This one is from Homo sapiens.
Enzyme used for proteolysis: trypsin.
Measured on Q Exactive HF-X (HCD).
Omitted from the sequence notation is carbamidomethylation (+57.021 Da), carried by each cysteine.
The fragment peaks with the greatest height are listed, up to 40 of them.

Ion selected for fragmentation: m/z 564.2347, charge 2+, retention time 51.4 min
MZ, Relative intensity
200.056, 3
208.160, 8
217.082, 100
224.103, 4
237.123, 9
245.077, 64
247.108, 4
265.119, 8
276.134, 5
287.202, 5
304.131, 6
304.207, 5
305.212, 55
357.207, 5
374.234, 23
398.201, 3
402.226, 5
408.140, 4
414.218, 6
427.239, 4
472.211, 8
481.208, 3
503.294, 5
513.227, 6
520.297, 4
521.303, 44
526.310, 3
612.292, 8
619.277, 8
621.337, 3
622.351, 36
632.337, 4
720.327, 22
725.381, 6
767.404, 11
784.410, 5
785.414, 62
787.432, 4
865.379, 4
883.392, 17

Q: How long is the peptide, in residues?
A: 9 residues.

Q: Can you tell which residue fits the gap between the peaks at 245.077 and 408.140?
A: The two peaks differ by 163.063; this matches tyrosine (Y), residue mass 163.063.

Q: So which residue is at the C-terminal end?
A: Lysine, i.e. K.

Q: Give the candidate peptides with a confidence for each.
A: DEYTFS(ph)PGK(+4) (prob. 0.99)

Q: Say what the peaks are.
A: 208.160 is y2 +GK(+4), 305.212 is y3 +P, 472.211 is y4 +S(ph), 619.277 is y5 +F, 720.327 is y6 +T, 883.392 is y7 +Y, 245.077 is b2 +DE, 408.140 is b3 +Y, 287.202 is y3-H2O, 374.234 is y4-H3PO4, 521.303 is y5-H3PO4, 622.351 is y6-H3PO4, 785.414 is y7-H3PO4, 865.379 is y7-H2O, 217.082 is a2, 237.123 is YT-CO internal, 247.108 is YT-H2O internal, 265.119 is YT internal

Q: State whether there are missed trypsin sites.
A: None.

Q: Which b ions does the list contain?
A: b2 and b3.

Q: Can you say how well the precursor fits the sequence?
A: Calculation gives m/z 564.2334, hence an error of +2.4 ppm.